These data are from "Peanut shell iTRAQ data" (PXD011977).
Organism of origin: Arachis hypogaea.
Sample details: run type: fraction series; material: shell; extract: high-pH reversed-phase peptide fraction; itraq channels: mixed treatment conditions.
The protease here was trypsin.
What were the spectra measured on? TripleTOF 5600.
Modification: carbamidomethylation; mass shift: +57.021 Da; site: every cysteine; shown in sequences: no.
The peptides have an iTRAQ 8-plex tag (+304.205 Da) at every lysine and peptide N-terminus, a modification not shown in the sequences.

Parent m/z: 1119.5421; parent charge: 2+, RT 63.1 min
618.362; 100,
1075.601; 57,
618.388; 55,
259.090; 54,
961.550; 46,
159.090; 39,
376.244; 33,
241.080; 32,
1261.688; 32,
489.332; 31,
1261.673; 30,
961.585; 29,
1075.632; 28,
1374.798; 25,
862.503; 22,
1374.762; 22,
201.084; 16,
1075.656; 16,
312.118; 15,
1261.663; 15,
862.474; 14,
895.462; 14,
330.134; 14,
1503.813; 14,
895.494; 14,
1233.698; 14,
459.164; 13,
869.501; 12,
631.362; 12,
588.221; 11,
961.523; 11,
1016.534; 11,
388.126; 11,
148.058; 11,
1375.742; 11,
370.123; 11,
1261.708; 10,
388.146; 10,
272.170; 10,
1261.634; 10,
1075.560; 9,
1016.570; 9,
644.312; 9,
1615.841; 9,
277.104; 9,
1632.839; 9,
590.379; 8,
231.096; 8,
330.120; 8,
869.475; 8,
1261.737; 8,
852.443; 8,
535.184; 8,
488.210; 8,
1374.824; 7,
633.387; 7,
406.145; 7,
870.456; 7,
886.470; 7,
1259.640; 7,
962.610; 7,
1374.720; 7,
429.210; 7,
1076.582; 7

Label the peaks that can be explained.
{"148.058": "y1 +E", "277.104": "y2 +E", "406.145": "y3 +E", "535.184": "y4 +E", "376.244": "b1 +A", "489.332": "b2 +L", "618.388": "b3 +E", "862.503": "b5 +PF", "961.550": "b6 +V", "1075.601": "b7 +N", "1261.688": "b8 +W", "1374.762": "b9 +L", "1503.813": "b10 +E", "1632.839": "b11 +E", "259.090": "y2-H2O", "588.221": "y5-H2O", "1615.841": "b11-NH3", "590.379": "a3", "429.210": "int. WLE", "644.312": "int. PFVNW", "159.090": "imm(W)"}

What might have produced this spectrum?
ALEPFVNWLEEAEEEE
Estimated confidence: secure

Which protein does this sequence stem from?
W2 domain-containing protein (Ahy_B04g073670, A0A444ZR46), residues 440 to 455; it is shared, with other genes numbering 1.